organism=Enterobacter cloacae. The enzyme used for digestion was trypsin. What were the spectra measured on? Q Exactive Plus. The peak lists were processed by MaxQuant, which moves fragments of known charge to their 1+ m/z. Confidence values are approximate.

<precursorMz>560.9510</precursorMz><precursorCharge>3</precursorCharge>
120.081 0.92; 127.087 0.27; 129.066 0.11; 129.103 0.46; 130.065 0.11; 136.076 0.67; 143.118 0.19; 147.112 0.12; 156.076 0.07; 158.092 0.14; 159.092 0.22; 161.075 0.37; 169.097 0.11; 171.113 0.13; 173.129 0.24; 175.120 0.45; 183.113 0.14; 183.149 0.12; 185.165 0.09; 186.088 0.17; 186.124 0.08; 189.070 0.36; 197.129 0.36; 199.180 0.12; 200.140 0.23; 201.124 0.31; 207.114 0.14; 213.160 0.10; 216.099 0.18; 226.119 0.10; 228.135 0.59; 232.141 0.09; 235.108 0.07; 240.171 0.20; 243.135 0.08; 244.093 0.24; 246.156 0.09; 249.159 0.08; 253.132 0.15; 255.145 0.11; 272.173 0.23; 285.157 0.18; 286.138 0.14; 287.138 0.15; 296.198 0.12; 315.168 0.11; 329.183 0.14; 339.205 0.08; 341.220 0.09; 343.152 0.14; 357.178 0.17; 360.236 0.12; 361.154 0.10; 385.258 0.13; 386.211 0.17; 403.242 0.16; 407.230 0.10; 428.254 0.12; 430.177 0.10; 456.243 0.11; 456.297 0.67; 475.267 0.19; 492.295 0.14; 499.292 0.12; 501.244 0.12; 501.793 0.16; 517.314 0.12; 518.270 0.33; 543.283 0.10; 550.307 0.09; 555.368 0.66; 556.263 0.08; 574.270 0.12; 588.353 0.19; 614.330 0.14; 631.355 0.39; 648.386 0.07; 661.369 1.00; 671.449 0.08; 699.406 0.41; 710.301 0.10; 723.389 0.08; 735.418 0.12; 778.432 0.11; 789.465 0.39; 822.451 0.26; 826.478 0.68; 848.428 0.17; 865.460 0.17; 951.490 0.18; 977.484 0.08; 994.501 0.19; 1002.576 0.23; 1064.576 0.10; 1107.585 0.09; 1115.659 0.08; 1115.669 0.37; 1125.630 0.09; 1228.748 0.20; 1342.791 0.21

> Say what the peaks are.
{"175.12": "y1 +R", "232.14": "y2 +G", "360.24": "y3 +K", "475.27": "y4 +D", "588.35": "y5 +L", "735.42": "y6 +F", "822.45": "y7 +S", "951.49": "y8 +E", "1064.58": "y9 +I", "189.07": "b2 +GM", "158.09": "y1-NH3", "161.08": "a2", "120.08": "imm(F)"}

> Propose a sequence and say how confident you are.
GMSNGAVIESFLDKGR
Confidence: near certain
Close rivals: none in contention

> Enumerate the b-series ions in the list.
b2.

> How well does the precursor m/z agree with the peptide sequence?
Computed m/z 560.9506, giving +0.6 ppm error.

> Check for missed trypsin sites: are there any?
Yes; the enzyme missed 1, after K14.